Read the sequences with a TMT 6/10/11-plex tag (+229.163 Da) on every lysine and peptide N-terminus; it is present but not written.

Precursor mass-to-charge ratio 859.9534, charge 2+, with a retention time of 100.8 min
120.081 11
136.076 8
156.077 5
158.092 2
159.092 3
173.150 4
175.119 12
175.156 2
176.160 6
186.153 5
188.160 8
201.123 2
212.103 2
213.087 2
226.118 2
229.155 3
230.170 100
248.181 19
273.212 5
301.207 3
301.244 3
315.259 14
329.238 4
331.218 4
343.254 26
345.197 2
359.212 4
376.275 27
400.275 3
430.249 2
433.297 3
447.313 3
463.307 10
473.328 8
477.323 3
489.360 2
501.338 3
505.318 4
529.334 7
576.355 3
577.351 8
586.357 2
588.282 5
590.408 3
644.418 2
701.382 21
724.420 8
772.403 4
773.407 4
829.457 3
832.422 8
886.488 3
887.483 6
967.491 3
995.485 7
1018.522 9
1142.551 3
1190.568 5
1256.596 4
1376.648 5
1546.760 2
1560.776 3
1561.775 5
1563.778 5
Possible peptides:
- LWGDMYFNSK, 99%
PTMs: only the fixed ones | Formula: C75[13C]8H121N15[15N]2O20S | Mass error: +1.1 ppm | Explained intensity: 64% | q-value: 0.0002 | Measured neutral mass: 1717.892 Da | Stretches of unproven order: none
Identified fragments: tag ion (230.170), y1 (376.275), b1 (343.254), b4 (701.382), a1 (315.259), imm. F (120.081), y2 (463.307), y6 (1018.522), y3 (577.351), y4 (724.420), imm. Y (136.076), b5 (832.422), b6 (995.485), b2 (529.334), y5 (887.483), y8 (1190.568), y9 (1376.648), b8 (1256.596), a2 (501.338), b7 (1142.551), imm. W (159.092), a6 (967.491), b3 (586.357)

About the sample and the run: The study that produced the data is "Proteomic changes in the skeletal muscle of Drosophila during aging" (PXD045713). The sample originates from Drosophila melanogaster. Sample details: run type: fraction series; strain: w1118; material: thorax (skeletal muscle), male; mixed conditions: age 1 week and 8 weeks; fraction: 13. Proteins were digested with trypsin. Fragmentation by HCD; spectra measured on Orbitrap Fusion.